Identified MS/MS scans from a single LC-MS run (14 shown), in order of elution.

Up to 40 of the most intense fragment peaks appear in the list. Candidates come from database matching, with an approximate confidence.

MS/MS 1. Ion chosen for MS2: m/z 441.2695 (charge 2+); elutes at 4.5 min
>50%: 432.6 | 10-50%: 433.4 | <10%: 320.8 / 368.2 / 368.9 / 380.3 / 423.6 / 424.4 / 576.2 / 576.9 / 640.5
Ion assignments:
320.8 y(5)^2
432.6 parent-H2O^2
Interpretation: QLHSLRK - probable, 90%
Precursor error: +0.2 ppm
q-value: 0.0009
Residues the ladder does not order: Q1-L2, H3-K7

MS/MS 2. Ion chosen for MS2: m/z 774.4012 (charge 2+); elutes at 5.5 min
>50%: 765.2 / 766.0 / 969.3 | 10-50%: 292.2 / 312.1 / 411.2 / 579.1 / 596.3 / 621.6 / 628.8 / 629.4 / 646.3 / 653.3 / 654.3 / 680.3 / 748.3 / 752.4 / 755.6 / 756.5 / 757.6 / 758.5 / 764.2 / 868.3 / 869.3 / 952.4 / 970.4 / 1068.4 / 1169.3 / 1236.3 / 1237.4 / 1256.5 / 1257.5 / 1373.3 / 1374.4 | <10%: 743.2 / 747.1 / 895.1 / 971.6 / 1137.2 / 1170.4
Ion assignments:
292.2 b(2)
312.1 y(2)
411.2 y(3)
579.1 b(5)
596.3 y(5)
628.8 y(12)^2
653.3 y(6)
654.3 y(6) 13C
680.3 b(6)
765.2 parent-H2O^2
868.3 y(8)
869.3 y(8) 13C
895.1 b(8)
952.4 b(9)
969.3 y(9)
970.4 y(9) 13C
1068.4 y(10)
1137.2 b(11)
1169.3 y(11)
1170.4 y(11) 13C
1236.3 b(12)
1237.4 b(12) 13C
1256.5 y(12)
1257.5 y(12) 13C
1373.3 b(13)
1374.4 b(13) 13C
Interpretation: YKSTVTSQGGQVHR - secure, 99%
Precursor error: +1.7 ppm
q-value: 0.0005
Residues the ladder does not order: Y1-K2, S7-Q8, G10-Q11

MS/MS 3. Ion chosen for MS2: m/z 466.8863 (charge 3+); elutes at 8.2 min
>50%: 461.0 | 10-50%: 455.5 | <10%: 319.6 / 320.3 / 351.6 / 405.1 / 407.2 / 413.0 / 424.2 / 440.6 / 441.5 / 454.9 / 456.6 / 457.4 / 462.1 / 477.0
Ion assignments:
319.6 y(4)^2
424.2 y(10)^3
461.0 parent-H2O^3
Interpretation: EGPYKADHYRY - probable, 90%
Precursor error: +0.5 ppm
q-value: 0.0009
Residues the ladder does not order: G2-D7, H8-Y11

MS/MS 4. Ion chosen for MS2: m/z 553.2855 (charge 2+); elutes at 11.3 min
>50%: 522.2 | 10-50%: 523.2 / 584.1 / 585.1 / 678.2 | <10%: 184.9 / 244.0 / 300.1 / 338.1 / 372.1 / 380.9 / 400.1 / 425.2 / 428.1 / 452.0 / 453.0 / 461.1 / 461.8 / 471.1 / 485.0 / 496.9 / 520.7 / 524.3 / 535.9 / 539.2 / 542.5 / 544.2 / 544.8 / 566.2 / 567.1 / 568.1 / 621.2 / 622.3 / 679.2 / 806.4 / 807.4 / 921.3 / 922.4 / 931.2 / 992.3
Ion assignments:
300.1 b(3)
338.1 y(2)
400.1 a(4)
425.2 y(3)
428.1 b(4)
461.1 y(8)^2
485.0 b(5)
522.2 y(4)
523.2 y(4) 13C
544.2 parent-H2O^2
566.2 b(6)-H2O
584.1 b(6)
585.1 b(6) 13C
621.2 y(5)
622.3 y(5) 13C
678.2 y(6)
679.2 y(6) 13C
806.4 y(7)
807.4 y(7) 13C
921.3 y(8)
922.4 y(8) 13C
Interpretation: IADQGVPSYR - secure, 99%
Precursor error: +0.1 ppm
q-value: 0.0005
Residues the ladder does not order: I1-A2, Y9-R10

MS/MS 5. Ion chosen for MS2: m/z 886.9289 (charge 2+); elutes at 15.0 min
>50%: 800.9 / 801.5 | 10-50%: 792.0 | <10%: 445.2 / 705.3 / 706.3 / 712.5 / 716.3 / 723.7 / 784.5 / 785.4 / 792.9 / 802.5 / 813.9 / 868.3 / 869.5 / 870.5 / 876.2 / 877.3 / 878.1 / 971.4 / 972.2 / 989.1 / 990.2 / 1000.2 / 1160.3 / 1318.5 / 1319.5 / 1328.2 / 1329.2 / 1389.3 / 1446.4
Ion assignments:
784.5 y(7)
785.4 y(7) 13C
792.0 y(16)-H2O^2
800.9 y(16)^2
868.3 y(8)-NH3
989.1 b(11)
990.2 b(11) 13C
1160.3 y(10)
1318.5 y(12)
1319.5 y(12) 13C
Interpretation: TAPGGAGTC[Carbamidomethyl]DTPLEANLK - probable, 90%
Precursor error: +1.2 ppm
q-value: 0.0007
Residues the ladder does not order: T1-A2, P3-A6, G7-T8, C9-T11, P12-K18

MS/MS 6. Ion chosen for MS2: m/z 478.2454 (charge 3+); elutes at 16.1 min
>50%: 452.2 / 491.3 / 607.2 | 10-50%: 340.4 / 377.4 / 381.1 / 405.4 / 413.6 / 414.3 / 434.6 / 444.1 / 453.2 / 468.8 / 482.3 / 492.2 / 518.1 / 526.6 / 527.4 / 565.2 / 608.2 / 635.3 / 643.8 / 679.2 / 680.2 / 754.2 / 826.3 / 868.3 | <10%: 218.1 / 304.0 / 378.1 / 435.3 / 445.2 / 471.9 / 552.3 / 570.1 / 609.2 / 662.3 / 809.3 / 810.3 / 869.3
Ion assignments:
218.1 y(2)
304.0 b(5)^2
340.4 y(6)^2
378.1 b(6)^2
381.1 y(3)
413.6 y(7)^2
434.6 b(7)^2
444.1 b(4)
445.2 b(4) 13C
452.2 y(4)
453.2 y(4) 13C
482.3 b(8)-H2O^2
491.3 b(8)^2
526.6 b(9)^2
565.2 y(5)
607.2 b(5)
643.8 b(11)^2
662.3 y(6)-NH3
679.2 y(6)
680.2 y(6) 13C
754.2 b(6)
809.3 y(7)-NH3
826.3 y(7)
868.3 b(7)
869.3 b(7) 13C
Interpretation: RTDAYFNLAYAK - secure, 99%
Precursor error: -0.2 ppm
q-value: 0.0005
Residues the ladder does not order: R1-A4

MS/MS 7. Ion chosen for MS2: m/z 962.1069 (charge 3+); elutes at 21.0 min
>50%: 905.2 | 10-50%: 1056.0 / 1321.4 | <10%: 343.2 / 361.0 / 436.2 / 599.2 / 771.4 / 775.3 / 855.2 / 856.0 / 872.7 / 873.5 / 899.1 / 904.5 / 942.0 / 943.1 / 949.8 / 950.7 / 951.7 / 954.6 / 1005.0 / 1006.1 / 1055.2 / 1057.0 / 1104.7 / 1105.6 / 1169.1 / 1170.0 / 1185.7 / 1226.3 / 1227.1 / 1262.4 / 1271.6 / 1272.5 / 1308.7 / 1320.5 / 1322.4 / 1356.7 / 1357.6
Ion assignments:
775.3 b(7)
873.5 y(8)
904.5 b(15)^2
905.2 y(23)^3
954.6 y(16)^2
1005.0 y(17)^2
1169.1 y(20)^2
1271.6 b(22)^2
1356.7 y(23)^2
Interpretation: ATPYDQVTTYNNFYEFGTDKADPAR - probable, 90%
Precursor error: +0.0 ppm
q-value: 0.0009
Residues the ladder does not order: A1-T2, P3-D5, Q6-V7, Y10-E15, F16-G17, T18-D22, P23-R25

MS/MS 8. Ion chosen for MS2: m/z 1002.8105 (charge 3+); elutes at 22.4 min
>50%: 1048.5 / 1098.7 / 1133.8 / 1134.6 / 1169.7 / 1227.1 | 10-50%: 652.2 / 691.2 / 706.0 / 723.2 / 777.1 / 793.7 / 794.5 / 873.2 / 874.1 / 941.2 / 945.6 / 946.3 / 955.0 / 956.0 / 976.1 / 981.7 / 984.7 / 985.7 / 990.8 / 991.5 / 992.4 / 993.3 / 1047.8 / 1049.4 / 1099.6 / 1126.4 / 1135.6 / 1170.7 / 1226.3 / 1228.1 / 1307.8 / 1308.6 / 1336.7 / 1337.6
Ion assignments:
652.2 b(6)-NH3
955.0 y(17)^2
1047.8 y(19)^2
1098.7 y(20)^2
1133.8 y(21)^2
1169.7 y(22)^2
1336.7 y(25)^2
Interpretation: GNYGYNAATGEYGDLVEM[Oxidation]GVLDPTKVTR - probable, 90%
Precursor error: +0.7 ppm
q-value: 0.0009
Residues the ladder does not order: G1-Y3, G4-N6, G10-E11, Y12-R28

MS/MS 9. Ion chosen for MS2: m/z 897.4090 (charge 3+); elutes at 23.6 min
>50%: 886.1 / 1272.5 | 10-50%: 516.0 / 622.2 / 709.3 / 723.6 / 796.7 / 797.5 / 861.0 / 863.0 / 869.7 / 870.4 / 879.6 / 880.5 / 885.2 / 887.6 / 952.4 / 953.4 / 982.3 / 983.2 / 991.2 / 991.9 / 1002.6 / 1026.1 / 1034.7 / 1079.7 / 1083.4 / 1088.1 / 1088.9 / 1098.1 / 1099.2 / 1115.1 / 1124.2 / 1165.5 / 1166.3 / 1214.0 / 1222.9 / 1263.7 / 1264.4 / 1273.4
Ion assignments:
622.2 y(5)
709.3 y(6)
723.6 y(13)^2
796.7 y(14)^2
861.0 b(19)-H2O^2
880.5 b(11)-H2O
952.4 y(8)
982.3 b(12)-NH3 or b(21)-H2O^2
991.9 b(21)^2
1002.6 y(19)^2
1026.1 b(22)-H2O^2
1088.1 y(21)^2
1165.5 b(24)^2
1222.9 b(25)^2
1263.7 b(26)-H2O^2
1272.5 b(26)^2
Interpretation: ASNTAAGNGPGTVFYGDGTGWSNFDVK - probable, 90%
Precursor error: +0.3 ppm
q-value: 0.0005
Residues the ladder does not order: A1-A6, G7-N8, G9-V13, Y15-T19, G20-W21, N23-F24

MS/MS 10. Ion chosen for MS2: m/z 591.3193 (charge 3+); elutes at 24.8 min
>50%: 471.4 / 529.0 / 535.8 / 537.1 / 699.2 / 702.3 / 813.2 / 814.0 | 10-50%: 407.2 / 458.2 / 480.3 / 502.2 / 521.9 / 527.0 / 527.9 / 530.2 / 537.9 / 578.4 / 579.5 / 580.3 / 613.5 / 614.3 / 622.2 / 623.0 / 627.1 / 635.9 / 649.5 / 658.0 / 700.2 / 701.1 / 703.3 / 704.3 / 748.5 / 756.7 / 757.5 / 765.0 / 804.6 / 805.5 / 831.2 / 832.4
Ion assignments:
407.2 b(8)^2
458.2 b(4)
471.4 b(9)^2
480.3 y(8)^2
502.2 y(4)
529.0 b(5)
530.2 b(5) 13C
535.8 b(10)^2
537.1 y(9)^2
622.2 y(11)^2
635.9 b(12)^2
658.0 y(12)^2
699.2 b(7)
702.3 y(6)
703.3 y(6) 13C
756.7 b(14)^2
765.0 y(14)^2
813.2 b(8) or b(15)^2
831.2 y(7)
832.4 y(7) 13C
Interpretation: DKDVAGLNQELSELLK - secure, 99%
Precursor error: -0.2 ppm
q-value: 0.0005
Residues the ladder does not order: D1-K2, D3-V4, G6-L7, L11-S12, E13-L14, L15-K16

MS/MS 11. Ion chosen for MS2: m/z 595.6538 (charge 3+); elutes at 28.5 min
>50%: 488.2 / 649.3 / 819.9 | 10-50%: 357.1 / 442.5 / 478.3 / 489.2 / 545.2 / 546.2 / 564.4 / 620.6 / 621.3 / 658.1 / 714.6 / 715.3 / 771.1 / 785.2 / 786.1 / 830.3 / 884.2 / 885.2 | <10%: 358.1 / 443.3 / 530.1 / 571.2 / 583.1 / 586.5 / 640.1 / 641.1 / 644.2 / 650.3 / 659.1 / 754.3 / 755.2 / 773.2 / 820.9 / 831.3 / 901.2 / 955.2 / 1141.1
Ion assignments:
357.1 y(3)
358.1 y(3) 13C
478.3 b(9)^2
488.2 y(4)
489.2 y(4) 13C
530.1 b(5)
545.2 y(5)
546.2 y(5) 13C
564.4 y(11)^2
571.2 b(11)^2
620.6 b(12)^2
644.2 y(6)
649.3 b(13)^2
658.1 b(6)
659.1 b(6) 13C
714.6 b(14)^2
755.2 y(7)-H2O
771.1 b(7)
773.2 y(7)
785.2 y(15)^2
819.9 b(16)^2
830.3 y(8)
831.3 y(8) 13C
884.2 b(8)
885.2 b(8) 13C
901.2 y(9)
955.2 b(9)
Interpretation: SEELAQLIAGEVGMPIK - secure, 99%
Precursor error: +0.3 ppm
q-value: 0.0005
Residues the ladder does not order: S1-E2, E3-A5, P15-I16

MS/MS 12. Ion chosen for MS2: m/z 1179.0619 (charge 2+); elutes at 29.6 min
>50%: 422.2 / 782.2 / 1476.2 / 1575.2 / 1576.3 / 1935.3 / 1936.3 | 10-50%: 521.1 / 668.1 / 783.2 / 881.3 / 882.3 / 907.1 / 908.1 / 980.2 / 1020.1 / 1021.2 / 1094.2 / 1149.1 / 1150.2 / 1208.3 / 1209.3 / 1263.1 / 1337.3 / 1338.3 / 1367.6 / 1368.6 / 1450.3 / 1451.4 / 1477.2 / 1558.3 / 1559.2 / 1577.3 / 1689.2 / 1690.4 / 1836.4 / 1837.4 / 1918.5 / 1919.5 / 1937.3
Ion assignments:
422.2 y(3)
521.1 y(4)
668.1 y(5)
782.2 y(6)
783.2 y(6) 13C
881.3 y(7)
882.3 y(7) 13C
907.1 b(8)
908.1 b(8) 13C
980.2 y(8)
1020.1 b(9)
1021.2 b(9) 13C
1094.2 y(9)
1149.1 b(10)
1150.2 b(10) 13C
1208.3 y(10)
1209.3 y(10) 13C
1263.1 b(11)
1337.3 y(11)
1338.3 y(11) 13C
1450.3 y(12)
1451.4 y(12) 13C
Interpretation: LAEMEAYVLENNVVNFVC[Carbamidomethyl]DK - secure, 99%
Precursor error: +0.6 ppm
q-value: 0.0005
Residues the ladder does not order: L1-V8, C18-K20

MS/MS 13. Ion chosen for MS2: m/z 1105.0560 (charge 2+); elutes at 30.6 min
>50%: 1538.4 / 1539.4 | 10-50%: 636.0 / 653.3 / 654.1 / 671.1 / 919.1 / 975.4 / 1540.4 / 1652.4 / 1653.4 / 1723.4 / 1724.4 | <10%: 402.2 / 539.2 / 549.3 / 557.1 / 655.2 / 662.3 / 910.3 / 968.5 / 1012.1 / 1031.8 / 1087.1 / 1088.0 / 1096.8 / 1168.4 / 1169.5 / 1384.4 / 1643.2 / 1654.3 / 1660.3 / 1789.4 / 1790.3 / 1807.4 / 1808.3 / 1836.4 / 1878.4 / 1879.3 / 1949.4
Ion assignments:
402.2 y(4)
539.2 b(6)-H2O
549.3 y(5)
557.1 b(6)
653.3 b(7)-H2O
654.1 b(7)-NH3
655.2 b(7)-NH3 13C
662.3 y(6)
671.1 b(7)
910.3 y(8)
919.1 y(17)^2
968.5 y(18)^2
1012.1 y(19)^2
1168.4 y(10)
1169.5 y(10) 13C
1384.4 y(12)
1538.4 y(14)
1539.4 y(14) 13C
1652.4 y(15)
1653.4 y(15) 13C
1723.4 y(16)
1724.4 y(16) 13C
1807.4 b(17)
1808.3 b(17) 13C
Interpretation: DASVLANPGSEEETFLFAAIK - secure, 99%
Precursor error: +1.1 ppm
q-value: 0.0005
Residues the ladder does not order: D1-A2, P8-G9, S10-E11, T14-F15, A18-K21

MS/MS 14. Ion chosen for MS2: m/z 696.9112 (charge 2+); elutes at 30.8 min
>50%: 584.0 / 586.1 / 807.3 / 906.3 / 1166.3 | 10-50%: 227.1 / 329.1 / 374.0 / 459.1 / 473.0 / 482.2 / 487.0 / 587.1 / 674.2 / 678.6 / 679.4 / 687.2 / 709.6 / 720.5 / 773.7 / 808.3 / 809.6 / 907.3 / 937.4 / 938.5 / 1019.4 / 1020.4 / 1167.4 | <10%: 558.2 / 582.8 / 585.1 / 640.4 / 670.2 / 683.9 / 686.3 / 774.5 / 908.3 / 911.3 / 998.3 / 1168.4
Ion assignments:
227.1 b(2)
374.0 b(3)
459.1 a(4)
482.2 y(4)
487.0 b(4)
558.2 a(5)
584.0 y(10)^2
586.1 b(5)
587.1 b(5) 13C
640.4 y(11)^2
674.2 y(6)-H2O
807.3 y(7)
808.3 y(7) 13C
906.3 y(8)
907.3 y(8) 13C
911.3 b(8)
998.3 b(9)
1019.4 y(9)
1020.4 y(9) 13C
1166.3 y(10)
1167.4 y(10) 13C
Interpretation: ILFIVDPLSTFK - secure, 99%
Precursor error: +1.0 ppm
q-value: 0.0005
Residues the ladder does not order: D6-L8, T10-K12

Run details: The proteins underwent trypsin digestion. MS/MS acquired on LTQ Orbitrap. MS2 resolution: low (0.5 m/z tolerance).